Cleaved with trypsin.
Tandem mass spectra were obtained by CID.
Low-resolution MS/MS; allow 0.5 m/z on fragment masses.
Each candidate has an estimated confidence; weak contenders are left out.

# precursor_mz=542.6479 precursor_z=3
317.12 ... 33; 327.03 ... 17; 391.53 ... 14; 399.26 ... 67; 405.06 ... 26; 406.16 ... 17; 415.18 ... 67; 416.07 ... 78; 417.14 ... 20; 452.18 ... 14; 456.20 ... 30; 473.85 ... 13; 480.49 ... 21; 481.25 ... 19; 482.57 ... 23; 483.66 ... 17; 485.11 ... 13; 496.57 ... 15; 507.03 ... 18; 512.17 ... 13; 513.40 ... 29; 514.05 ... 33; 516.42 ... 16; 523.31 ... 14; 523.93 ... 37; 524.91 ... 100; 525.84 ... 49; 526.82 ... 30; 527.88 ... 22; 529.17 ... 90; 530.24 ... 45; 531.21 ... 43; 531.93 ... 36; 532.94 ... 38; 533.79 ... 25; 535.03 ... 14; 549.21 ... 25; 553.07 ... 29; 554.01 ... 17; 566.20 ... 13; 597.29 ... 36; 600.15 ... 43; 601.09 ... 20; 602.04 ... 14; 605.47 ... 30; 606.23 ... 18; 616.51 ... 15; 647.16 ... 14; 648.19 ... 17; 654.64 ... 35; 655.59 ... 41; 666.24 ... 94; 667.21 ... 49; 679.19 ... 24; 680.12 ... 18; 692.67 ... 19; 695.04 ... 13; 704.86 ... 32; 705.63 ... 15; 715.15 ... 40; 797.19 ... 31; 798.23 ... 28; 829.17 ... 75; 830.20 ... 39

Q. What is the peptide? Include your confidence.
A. TPLIQLMNDALVVAK (prob. 99%)

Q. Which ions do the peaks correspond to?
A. b6 (666.24), y5 (529.17), y4 (416.07), y8 (829.17), b7++ (399.26), y8++ (415.18), b6 13C (667.21), y6 (600.15), b12++ (655.59), y7 (715.15), y8 13C (830.20), b9++ (514.05), y3 (317.12), b13++ (704.86), b7 (797.19), b11++ (605.47), b8++ (456.20), b5 (553.07), b10++ (549.21), y9++ (480.49), y4 13C (417.14), b6-H2O (648.19), y5-NH3 (512.17)

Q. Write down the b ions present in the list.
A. b5, b6, b7, b8, b9, b10, b11, b12 and b13.